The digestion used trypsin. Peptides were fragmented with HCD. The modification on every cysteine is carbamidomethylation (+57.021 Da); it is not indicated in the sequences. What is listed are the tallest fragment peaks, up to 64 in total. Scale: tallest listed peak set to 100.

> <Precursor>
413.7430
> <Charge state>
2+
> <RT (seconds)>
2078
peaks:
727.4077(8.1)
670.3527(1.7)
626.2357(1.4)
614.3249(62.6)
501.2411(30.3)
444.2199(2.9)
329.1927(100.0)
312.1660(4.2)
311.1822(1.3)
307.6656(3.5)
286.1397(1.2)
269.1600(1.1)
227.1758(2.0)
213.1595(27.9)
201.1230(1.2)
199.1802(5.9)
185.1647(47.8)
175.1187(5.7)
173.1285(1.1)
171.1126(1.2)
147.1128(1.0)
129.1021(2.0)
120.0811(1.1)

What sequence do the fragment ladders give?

Precursor m/z 413.7430 at 2+ works out to 825.471 Da neutral mass.

For the y series, read from the C-terminus and start from water plus a proton (19.018):
y1 175.1187: +156.1009 = R
y3 329.1927: +154.0740 = maybe G + P; order not shown
y4 444.2199: +115.0272 = D
y5 501.2411: +57.0212 = G
y6 614.3249: +113.0838 = L/I
y7 727.4077: +113.0828 = L/I
Delta (MH+ - last y): 99.07 = V

These steps get as far as VLLGD<154.0740>R, leaving the gaps open. Each L may be isoleucine.

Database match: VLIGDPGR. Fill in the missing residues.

- PG: calculated 154.074, observed 154.0740
Whole peptide: calculated 825.471 Da, measured 825.471.

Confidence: 99%
Ions assigned:
- int IG, 171.11
- y1, 175.12
- a2, 185.16
- int LI-CO, 199.18
- b2, 213.16
- int LI, 227.18
- int IGD, 286.14
- y6^2, 307.67
- y3-H2O, 311.18
- y3-NH3, 312.17
- y3, 329.19
- y4, 444.22
- y5, 501.24
- y6, 614.32
- y7, 727.41